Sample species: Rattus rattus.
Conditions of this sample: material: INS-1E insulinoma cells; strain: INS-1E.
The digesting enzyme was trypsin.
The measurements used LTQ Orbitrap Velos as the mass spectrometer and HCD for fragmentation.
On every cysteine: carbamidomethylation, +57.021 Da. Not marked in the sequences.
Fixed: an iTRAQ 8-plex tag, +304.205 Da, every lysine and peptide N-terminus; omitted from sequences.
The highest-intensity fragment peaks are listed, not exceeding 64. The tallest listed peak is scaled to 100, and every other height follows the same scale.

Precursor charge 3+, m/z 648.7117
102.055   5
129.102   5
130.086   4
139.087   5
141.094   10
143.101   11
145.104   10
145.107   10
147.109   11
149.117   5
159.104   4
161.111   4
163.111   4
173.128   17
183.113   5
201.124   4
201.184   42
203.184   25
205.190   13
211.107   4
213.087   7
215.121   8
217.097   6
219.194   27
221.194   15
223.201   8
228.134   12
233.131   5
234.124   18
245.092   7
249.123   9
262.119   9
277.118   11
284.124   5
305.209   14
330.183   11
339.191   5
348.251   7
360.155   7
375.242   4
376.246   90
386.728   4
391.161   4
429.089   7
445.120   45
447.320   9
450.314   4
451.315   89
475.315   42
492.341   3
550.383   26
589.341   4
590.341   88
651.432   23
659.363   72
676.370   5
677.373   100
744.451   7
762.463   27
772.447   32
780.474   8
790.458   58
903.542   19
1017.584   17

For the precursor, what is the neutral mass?
It is 1943.113 Da, since (m/z − 1.00728) × 3 gives that value.

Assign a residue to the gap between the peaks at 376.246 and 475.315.
The two peaks differ by 99.069; this matches valine (V), residue mass 99.068.

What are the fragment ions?
451.315	y_1 +K
550.383	y_2 +V
651.432	y_3 +T
780.474	y_4 +E
376.246	b_1 +A
475.315	b_2 +V
590.341	b_3 +D
677.373	b_4 +S
790.458	b_5 +L
903.542	b_6 +L
1017.584	b_7 +N
762.463	y_4-H2O
659.363	b_4-H2O
772.447	b_5-H2O
348.251	a_1
447.320	a_2
173.128	SL-CO internal
183.113	SL-H2O internal
201.124	SL internal
228.134	LN internal
234.124	NF-CO internal
249.123	FE-CO internal
262.119	NF internal
277.118	FE internal
391.161	NFE internal
102.055	E immonium
305.209	intact tag

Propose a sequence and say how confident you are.
AVDSLLNFETVK - high, 99%

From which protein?
ATP-binding cassette sub-family B member 6 (Abcb6, O70595, Rattus norvegicus), residues 453 to 464.

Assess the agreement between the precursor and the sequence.
Calculated m/z: 648.7136; error: -2.9 ppm.